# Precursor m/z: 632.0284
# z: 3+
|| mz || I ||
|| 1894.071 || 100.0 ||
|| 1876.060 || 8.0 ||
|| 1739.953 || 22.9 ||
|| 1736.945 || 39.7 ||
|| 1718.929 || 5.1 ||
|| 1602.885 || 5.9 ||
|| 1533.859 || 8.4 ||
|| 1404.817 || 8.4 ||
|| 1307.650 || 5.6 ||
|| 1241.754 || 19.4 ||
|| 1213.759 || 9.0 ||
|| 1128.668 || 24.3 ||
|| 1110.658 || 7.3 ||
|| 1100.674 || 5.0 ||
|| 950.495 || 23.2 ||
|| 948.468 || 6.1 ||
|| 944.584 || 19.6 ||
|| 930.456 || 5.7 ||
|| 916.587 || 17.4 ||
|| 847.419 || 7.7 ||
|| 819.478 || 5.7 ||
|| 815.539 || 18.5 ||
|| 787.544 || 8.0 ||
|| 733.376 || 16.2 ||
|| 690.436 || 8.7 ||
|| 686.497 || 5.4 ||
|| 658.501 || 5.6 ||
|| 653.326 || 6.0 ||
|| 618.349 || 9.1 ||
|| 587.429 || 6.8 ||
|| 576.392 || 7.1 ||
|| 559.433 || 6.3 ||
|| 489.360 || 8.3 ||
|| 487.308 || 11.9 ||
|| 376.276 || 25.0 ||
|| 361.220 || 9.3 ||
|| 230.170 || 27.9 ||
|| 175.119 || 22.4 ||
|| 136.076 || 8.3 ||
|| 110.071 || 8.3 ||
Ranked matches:
1) (+229.16)-K(+229.16)VEEPSIYESVR, 0.99
Modified residues: a TMT 6/10/11-plex tag on the N-terminus and a TMT 6/10/11-plex tag on K1
Monoisotopic mass: 1893.0613 Da
Error: +1.1 ppm
Share of listed intensity explained: 66%
Cleavages seen: 9 of 11
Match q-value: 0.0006
Protein: Dual adapter for phosphotyrosine and 3-phosphotyrosine and 3-phosphoinositide (DAPP1, Q9UN19)
Species: Homo sapiens
Precursor neutral mass: 1893.063 Da
Order not shown by the fragments: P5-S6, S10-V11
Fragment matches: 136.076 -> imm(Y), 175.119 -> y1, 230.170 -> tag ion, 361.220 -> y3, 559.433 -> a1, 587.429 -> b1, 653.326 -> y5, 658.501 -> a2, 686.497 -> b2, 787.544 -> a3, 815.539 -> b3, 916.587 -> a4, 944.584 -> b4, 950.495 -> y8, 1100.674 -> a6, 1110.658 -> b6-H2O, 1128.668 -> b6, 1213.759 -> a7, 1241.754 -> b7, 1307.650 -> y11, 1404.817 -> b8, 1533.859 -> b9, 1602.885 -> b10-H2O, 1894.071 -> parent

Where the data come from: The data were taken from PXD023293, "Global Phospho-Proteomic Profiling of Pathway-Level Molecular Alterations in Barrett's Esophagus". Origin (species): Homo sapiens. Proteins were cut into peptides with trypsin. The measurements were made on Q Exactive HF-X. Where isotope peaks gave a fragment's charge, it was converted to its singly charged m/z.